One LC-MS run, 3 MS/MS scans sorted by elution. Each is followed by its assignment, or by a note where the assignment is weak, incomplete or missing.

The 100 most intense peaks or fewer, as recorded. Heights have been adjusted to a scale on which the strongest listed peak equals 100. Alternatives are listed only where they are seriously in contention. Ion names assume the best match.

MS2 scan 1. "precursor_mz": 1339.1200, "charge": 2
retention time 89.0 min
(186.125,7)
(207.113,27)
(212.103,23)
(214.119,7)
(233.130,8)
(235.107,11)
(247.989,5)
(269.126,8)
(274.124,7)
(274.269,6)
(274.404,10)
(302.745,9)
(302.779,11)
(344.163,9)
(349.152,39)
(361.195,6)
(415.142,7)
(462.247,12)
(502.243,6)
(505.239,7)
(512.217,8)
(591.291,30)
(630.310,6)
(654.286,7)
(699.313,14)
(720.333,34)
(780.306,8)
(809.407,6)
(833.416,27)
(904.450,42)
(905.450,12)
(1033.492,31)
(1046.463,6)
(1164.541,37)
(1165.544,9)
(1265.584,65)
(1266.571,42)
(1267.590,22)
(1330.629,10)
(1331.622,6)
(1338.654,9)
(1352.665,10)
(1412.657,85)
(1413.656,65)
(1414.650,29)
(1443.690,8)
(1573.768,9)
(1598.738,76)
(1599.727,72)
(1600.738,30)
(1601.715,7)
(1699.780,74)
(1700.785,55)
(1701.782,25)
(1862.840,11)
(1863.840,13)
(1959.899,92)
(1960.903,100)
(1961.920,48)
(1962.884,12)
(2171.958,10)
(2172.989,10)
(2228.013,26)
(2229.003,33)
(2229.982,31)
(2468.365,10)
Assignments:
361.20 y2 +WR
462.25 y3 +T
591.29 y4 +E
720.33 y5 +E
833.42 y6 +L
904.45 y7 +A
1033.49 y8 +E
1164.54 y9 +M
1265.58 y10 +T
1412.66 y11 +F
1598.74 y12 +W
1699.78 y13 +T
1862.84 y14 +Y
1959.90 y15 +P
2228.01 y18 +GPN
235.11 b2 +SF
349.15 b3 +N
505.24 b5 +VG
699.31 b7-NH3
207.11 a2
186.13 internal NV-CO
212.10 internal PN
214.12 internal NV
269.13 internal GPN
905.45 y7 M+1
1165.54 y9 M+1
1413.66 y11 M+1
1414.65 y11 M+2
1700.79 y13 M+1
1701.78 y13 M+2
1863.84 y14 M+1
1960.90 y15 M+1
1961.92 y15 M+2
2229.00 y18 M+1
Proposed sequence: SFNVGPNPYTWFTMEALEETWR picked at isotope +2 - very strong

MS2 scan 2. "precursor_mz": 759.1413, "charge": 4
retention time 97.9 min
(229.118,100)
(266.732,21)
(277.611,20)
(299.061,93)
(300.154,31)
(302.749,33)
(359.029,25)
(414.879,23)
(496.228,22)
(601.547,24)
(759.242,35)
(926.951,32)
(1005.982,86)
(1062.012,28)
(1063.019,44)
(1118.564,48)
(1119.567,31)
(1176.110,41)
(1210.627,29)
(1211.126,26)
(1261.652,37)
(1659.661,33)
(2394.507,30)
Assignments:
1062.01 y18 2+
1118.56 y19 2+ +L
1210.63 y21 2+ +AL
229.12 b2 +DL
300.15 b3 +A
1211.13 y21 2+ M+1
Proposed sequence: DLANPTALLLSAVMMLRHMELNTYADK picked at isotope +2 - weak or DLAN[Deamidated]PTALLLSAVMMLRHMELNTYADK picked at isotope +1 - very weak
The extra dalton could be deamidation or an isotope peak.

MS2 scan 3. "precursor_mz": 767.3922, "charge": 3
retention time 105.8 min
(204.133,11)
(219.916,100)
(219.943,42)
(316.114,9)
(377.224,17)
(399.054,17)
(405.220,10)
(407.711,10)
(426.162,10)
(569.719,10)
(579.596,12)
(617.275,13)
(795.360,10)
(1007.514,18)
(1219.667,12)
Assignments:
204.13 y2 +GK
1007.51 y9
1219.67 y11 +IV
316.11 b3 +EDA
426.16 b5-H2O
Proposed sequence: EDAAGFGLFATIVDTVNNFIGK picked at isotope +1 - weak

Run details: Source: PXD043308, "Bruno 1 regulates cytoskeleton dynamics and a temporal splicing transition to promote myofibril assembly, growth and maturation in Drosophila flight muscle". Sample: Drosophila melanogaster. Experimental condition: material: flight muscle. Proteins were cut into peptides with trypsin. Tandem mass spectra were obtained on Q Exactive HF by means of HCD fragmentation.